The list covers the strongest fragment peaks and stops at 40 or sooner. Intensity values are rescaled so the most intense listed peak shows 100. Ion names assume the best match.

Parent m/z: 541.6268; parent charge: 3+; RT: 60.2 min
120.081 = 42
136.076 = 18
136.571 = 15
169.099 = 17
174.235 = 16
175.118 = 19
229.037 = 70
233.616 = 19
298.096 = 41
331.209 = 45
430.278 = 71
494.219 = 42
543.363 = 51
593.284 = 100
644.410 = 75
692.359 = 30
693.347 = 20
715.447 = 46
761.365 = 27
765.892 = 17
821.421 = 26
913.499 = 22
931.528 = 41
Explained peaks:
| m/z | ion |
|---|---|
| 593.284 | b5 |
| 644.410 | y6 |
| 430.278 | y4 |
| 543.363 | y5 |
| 715.447 | y7 |
| 331.209 | y3 |
| 494.219 | b4 |
| 298.096 | b2 |
| 931.528 | y9 |
| 692.359 | b6 |
| 913.499 | y9-H2O |
| 175.118 | y1 |
Putative peptide: HC(+57.02)PVVVSEATIVGVR (0.99)
Modified residues: carbamidomethylation on C2; Chemical formula: C70H119N21O21S; Error: -1.5 ppm; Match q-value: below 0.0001; Organism: Homo sapiens

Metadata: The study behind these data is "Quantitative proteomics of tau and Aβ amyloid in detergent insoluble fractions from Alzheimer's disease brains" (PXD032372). The sample under study is from Homo sapiens. Experimental condition: material: frontal cortex; clinical group: Alzheimer's disease. The sample was digested using trypsin. Instrument: Orbitrap Eclipse (fragmentation by HCD).